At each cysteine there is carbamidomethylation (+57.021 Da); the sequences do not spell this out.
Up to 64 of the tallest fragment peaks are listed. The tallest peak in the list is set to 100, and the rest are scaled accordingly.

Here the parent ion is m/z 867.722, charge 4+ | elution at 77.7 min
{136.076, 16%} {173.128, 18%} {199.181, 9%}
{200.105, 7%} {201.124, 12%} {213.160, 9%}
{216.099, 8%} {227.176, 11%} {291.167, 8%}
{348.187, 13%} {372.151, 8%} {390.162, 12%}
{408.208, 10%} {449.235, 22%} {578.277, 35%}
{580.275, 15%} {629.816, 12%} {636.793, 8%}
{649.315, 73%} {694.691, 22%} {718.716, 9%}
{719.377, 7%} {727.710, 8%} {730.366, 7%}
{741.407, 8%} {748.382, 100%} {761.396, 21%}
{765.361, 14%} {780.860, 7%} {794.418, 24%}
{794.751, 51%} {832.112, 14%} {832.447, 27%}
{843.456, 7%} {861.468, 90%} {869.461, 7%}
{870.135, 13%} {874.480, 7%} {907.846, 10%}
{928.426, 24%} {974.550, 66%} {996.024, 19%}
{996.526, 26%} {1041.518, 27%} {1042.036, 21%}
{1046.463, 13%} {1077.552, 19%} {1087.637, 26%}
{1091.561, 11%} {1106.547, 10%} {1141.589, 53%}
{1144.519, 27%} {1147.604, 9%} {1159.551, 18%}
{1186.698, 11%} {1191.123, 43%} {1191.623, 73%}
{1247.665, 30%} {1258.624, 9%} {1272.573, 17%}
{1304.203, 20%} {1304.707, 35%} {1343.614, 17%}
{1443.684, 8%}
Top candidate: SLPVYQYKDDLLKAINEYQVLLIVAETGSGK
Estimated confidence: fairly confident
Modifications: none
Intensity explained: 72%
Bonds covered: 14 of 30
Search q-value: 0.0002
Protein: Pre-mRNA-splicing factor ATP-dependent RNA helicase-like protein cdc28 (cdc28, Q10752)
Protein positions: 417-447
Interpreted peaks:
{136.076, 16%}[immonium Y] {173.128, 18%}[a2] {199.181, 9%}[int(LL-CO)]
{200.105, 7%}[n/a] {201.124, 12%}[b2] {213.160, 9%}[int(VL)]
{216.099, 8%}[n/a] {227.176, 11%}[int(LL)] {291.167, 8%}[y3]
{348.187, 13%}[y4] {372.151, 8%}[n/a] {390.162, 12%}[n/a]
{408.208, 10%}[n/a] {449.235, 22%}[y5] {578.277, 35%}[y6]
{580.275, 15%}[n/a] {629.816, 12%}[n/a] {636.793, 8%}[n/a]
{649.315, 73%}[y7] {694.691, 22%}[n/a] {718.716, 9%}[b18^3]
{719.377, 7%}[n/a] {727.710, 8%}[n/a] {730.366, 7%}[y8-H2O]
{741.407, 8%}[n/a] {748.382, 100%}[y8] {761.396, 21%}[b19^3]
{765.361, 14%}[n/a] {780.860, 7%}[n/a] {794.418, 24%}[b20^3]
{794.751, 51%}[b20^3 13C] {832.112, 14%}[b21^3] {832.447, 27%}[b21^3 13C]
{843.456, 7%}[y9-H2O] {861.468, 90%}[y9] {869.461, 7%}[n/a]
{870.135, 13%}[n/a] {874.480, 7%}[b15^2] {907.846, 10%}[n/a]
{928.426, 24%}[n/a] {974.550, 66%}[y10] {996.024, 19%}[b17^2]
{996.526, 26%}[b17^2 13C] {1041.518, 27%}[n/a] {1042.036, 21%}[n/a]
{1046.463, 13%}[n/a] {1077.552, 19%}[b18^2] {1087.637, 26%}[y11]
{1091.561, 11%}[n/a] {1106.547, 10%}[n/a] {1141.589, 53%}[b19^2]
{1144.519, 27%}[n/a] {1147.604, 9%}[n/a] {1159.551, 18%}[n/a]
{1186.698, 11%}[y12] {1191.123, 43%}[b20^2] {1191.623, 73%}[b20^2 13C]
{1247.665, 30%}[b21^2] {1258.624, 9%}[n/a] {1272.573, 17%}[n/a]
{1304.203, 20%}[b22^2] {1304.707, 35%}[b22^2 13C] {1343.614, 17%}[n/a]
{1443.684, 8%}[n/a]

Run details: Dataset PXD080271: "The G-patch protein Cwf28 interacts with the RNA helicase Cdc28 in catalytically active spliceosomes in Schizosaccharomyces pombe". Source species: Schizosaccharomyces pombe. Proteins were proteolysed with trypsin. Fragmentation: HCD; instrument: LTQ Orbitrap Elite.